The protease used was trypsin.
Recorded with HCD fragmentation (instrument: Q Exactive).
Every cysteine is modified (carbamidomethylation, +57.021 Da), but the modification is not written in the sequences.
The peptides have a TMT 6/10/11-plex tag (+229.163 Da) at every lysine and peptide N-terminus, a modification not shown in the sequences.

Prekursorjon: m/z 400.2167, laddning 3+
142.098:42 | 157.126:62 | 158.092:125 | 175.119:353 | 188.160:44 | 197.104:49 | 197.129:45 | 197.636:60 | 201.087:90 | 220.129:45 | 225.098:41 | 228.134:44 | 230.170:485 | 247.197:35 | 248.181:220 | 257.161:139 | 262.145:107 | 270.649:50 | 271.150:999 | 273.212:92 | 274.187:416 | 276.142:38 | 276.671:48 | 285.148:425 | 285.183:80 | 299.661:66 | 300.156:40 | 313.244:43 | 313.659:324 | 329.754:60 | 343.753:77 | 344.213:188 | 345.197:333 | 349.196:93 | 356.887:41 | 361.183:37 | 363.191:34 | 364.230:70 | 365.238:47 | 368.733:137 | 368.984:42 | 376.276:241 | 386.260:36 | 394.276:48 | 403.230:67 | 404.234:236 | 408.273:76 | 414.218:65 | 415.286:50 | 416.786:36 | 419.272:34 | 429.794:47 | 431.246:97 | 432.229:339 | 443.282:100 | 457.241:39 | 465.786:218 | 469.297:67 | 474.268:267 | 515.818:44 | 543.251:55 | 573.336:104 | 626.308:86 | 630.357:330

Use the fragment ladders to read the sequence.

The precursor has m/z 400.2167 and charge 3+, which gives a neutral mass of 1197.628 Da.

From a start of water plus a proton (19.018), the y ions read from the C-terminal end:
y1 175.119: +156.101 = R
y2 274.187: +99.068 = V
y3 403.230: +129.043 = tentatively E
y4 474.268: +71.038 = A
y5 573.336: +99.068 = V
y6 630.357: +57.021 = G
The whole peptide (MH+) lies 568.28 above the last y ion, matching a gap, left open

b series, reading in from the N-terminus, initial value a proton (1.007):
b1 345.197: +344.190 = D with the terminal +229.16
b2 432.229: +87.032 = S
b4 626.308: +194.079 = tentatively G + H, order unknown

b 432.229 plus y 630.357 differs from the neutral mass plus two protons by 137.06 = H

What the steps support is DSHGVA[129.043 Da]VR; they leave the rest open.

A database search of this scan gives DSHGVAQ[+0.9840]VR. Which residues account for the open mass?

129.043: Q[+0.9840], 129.043 by calculation
The peptide's calculated mass is 1197.630 Da.

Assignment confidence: very high
Annotation: 158.09 y1-17, 175.12 y1, 197.10 internal SH-28, 201.09 internal AQ[+0.9840], 225.10 internal SH, 228.13 internal GVA, 230.17 intact tag, 257.16 y2-17, 274.19 y2, 276.14 b3-18^2, 285.15 b3^2, 300.16 internal VAQ[+0.9840], 313.66 b4^2, 345.20 b1, 363.19 b5^2, 403.23 y3, 404.23 a2, 414.22 b2-18, 432.23 b2, 457.24 y4-17, 474.27 y4, 573.34 y5, 626.31 b4, 630.36 y6